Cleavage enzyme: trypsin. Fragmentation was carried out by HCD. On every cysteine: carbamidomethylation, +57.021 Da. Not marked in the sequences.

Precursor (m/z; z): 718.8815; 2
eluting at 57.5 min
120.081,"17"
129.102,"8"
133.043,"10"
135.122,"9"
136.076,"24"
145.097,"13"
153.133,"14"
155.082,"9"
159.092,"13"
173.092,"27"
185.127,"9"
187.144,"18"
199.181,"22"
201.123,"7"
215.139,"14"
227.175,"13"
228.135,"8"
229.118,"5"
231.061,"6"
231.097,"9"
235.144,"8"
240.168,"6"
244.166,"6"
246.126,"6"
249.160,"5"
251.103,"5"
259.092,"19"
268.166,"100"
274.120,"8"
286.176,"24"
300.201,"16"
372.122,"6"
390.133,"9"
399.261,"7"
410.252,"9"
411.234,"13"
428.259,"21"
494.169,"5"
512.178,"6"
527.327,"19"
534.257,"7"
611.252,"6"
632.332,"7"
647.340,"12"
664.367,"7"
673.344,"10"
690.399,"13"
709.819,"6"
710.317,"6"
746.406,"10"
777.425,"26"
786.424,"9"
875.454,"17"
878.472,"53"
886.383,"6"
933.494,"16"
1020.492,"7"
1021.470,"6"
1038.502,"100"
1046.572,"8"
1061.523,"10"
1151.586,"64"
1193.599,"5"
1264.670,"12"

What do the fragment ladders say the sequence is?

The 2+ precursor at m/z 718.8815 corresponds to a neutral mass of 1435.748 Da.

y ions, from the C-terminus, starting at water plus a proton (19.018):
y1 153.133: +134.115 = K(+6.02)
y2 300.201: +147.068 = F
y3 428.259: +128.058 = Q
y4 527.327: +99.068 = V
y5 690.399: +163.072 = Y
y6 777.425: +87.026 = S
y7 878.472: +101.047 = T
y8 1038.502: +160.030 = C(+57.02)
y9 1151.586: +113.084 = L/I
y10 1264.670: +113.084 = L/I
Spacing between the final y ion and MH+: 172.09 = perhaps A + T (order unknown)

b ions: N-terminus first, starting mass one proton (1.007):
b2 173.092: +172.085 = perhaps A + T (order unknown)
b3 286.176: +113.084 = L/I
b4 399.261: +113.085 = L/I

These singly charged ions give only part of the sequence: (172.085 Da)LLCTSYVQFK(+6). L stands for leucine or isoleucine, which have the same mass.

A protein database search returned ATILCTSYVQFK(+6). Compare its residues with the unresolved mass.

172.085 Da is AT, whose residues add up to 172.085.
Calculated mass 1435.748 Da; observed 1435.748 Da.

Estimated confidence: 0.99
Matched peaks:
  153.133 y1
  300.201 y2
  428.259 y3
  527.327 y4
  690.399 y5
  777.425 y6
  878.472 y7
  1038.502 y8
  1151.586 y9
  1264.670 y10
  173.092 b2
  286.176 b3
  399.261 b4
  135.122 y1-H2O
  410.252 y3-H2O
  411.234 y3-NH3
  1020.492 y8-H2O
  1021.470 y8-NH3
  155.082 b2-H2O
  268.166 b3-H2O
  145.097 a2
  187.144 internal TI-CO
  199.181 internal IL-CO
  215.139 internal TI
  227.175 internal IL
  228.135 internal VQ
  246.126 internal LC-CO
  251.103 internal SY
  274.120 internal LC
  512.178 internal CTSY
  120.081 F immonium
  133.043 C(cam) immonium
  136.076 Y immonium